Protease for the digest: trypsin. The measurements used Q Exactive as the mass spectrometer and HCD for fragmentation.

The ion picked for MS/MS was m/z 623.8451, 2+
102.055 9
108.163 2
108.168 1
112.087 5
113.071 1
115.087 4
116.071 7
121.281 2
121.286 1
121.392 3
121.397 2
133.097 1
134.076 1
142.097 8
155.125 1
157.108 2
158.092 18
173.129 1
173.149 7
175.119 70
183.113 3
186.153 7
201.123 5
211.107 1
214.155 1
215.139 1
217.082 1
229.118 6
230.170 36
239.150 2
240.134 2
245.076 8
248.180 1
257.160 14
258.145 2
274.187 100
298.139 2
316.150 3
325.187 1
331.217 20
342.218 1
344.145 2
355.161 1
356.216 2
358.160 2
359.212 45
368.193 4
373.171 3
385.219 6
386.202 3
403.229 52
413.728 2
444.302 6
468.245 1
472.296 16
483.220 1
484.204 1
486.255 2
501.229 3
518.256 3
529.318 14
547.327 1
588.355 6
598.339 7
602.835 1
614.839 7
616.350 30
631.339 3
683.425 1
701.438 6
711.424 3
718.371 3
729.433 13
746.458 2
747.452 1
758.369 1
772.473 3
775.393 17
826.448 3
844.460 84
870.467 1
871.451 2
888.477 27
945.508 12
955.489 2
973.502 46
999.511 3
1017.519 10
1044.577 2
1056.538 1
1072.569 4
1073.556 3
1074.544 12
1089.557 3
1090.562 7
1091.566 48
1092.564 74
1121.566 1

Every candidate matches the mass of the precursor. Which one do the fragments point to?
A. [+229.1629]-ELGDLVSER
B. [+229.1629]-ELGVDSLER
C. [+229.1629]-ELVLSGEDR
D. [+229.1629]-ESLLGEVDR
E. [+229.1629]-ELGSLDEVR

E
How many b and y ions match? 8 for A, 8 for B, 6 for C, 6 for D and 16 for E.

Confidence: 99%
Identified fragments: 102.055 imm E | 112.087 imm R-NH3 | 157.108 y1-H2O | 158.092 y1-NH3 | 173.129 int SL-CO | 175.119 y1 | 183.113 int SL-H2O | 201.123 int SL | 217.082 int DE-CO | 229.118 int LD | 230.170 whole tag | 240.134 int LGS-H2O | 245.076 int DE | 257.160 y2-NH3 | 258.145 int LGS | 274.187 y2 | 298.139 int SLD-H2O | 316.150 int SLD | 331.217 a1 | 344.145 int DEV | 358.160 int LDE | 359.212 b1 | 373.171 int GSLD | 385.219 y3-H2O | 386.202 y3-NH3 | 403.229 y3 | 444.302 a2 | 472.296 b2 | 501.229 y4-NH3 | 518.256 y4 | 529.318 b3 | 588.355 a4 | 598.339 b4-H2O | 614.839 precursor-H2O 2+ | 616.350 b4 | 631.339 y5 | 701.438 a5 | 711.424 b5-H2O | 718.371 y6 | 729.433 b5 | 758.369 y7-NH3 | 775.393 y7 | 826.448 b6-H2O | 844.460 b6 | 870.467 y8-H2O | 871.451 y8-NH3 | 888.477 y8 | 945.508 a7 | 955.489 b7-H2O | 973.502 b7 | 1044.577 a8 | 1072.569 b8